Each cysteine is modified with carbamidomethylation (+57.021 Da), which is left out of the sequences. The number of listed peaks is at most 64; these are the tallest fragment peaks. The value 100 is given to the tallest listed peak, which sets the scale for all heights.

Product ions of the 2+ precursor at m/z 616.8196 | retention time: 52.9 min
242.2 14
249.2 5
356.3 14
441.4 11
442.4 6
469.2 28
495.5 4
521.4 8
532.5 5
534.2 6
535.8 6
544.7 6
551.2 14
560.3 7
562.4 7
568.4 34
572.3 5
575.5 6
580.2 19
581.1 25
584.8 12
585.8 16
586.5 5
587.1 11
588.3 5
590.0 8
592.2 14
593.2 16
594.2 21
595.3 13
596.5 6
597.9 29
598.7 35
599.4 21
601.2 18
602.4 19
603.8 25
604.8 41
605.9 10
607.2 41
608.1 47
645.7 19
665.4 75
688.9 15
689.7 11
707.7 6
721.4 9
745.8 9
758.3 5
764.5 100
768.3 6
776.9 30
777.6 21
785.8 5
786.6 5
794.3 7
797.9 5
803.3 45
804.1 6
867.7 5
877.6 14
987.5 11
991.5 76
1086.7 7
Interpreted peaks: 521.4 -> y4, 665.4 -> y6 +GS, 764.5 -> y7 +V, 877.6 -> y8 +I, 991.5 -> y9 +N, 560.3 -> y10²⁺ +Q, 242.2 -> b2 +IQ, 356.3 -> b3 +N, 469.2 -> b4 +I, 568.4 -> b5 +V, 987.5 -> b9, 1086.7 -> b10 +V, 441.4 -> a4, 551.2 -> b5-NH3 or y10-H2O²⁺
Proposed peptide: IQNIVGSCDVK, 0.99
Molecular formula: C51H89N15O18S
Theoretical neutral mass: 1231.6231 Da
Explained intensity: 36%
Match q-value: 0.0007
Source protein: TATA-box-binding protein (SPT15, P13393)
Taxon: Saccharomyces cerevisiae

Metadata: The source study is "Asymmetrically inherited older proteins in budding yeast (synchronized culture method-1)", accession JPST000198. The sample was sourced from Saccharomyces cerevisiae. Experimental condition: material: mother cells; treatment: alpha-factor synchronization; time: one cell cycle after G1 release; fraction: fraction 10. The peptides come from proteins digested with trypsin. Mass spectrometer used: LTQ Orbitrap. Fragment tolerance: 0.5 m/z.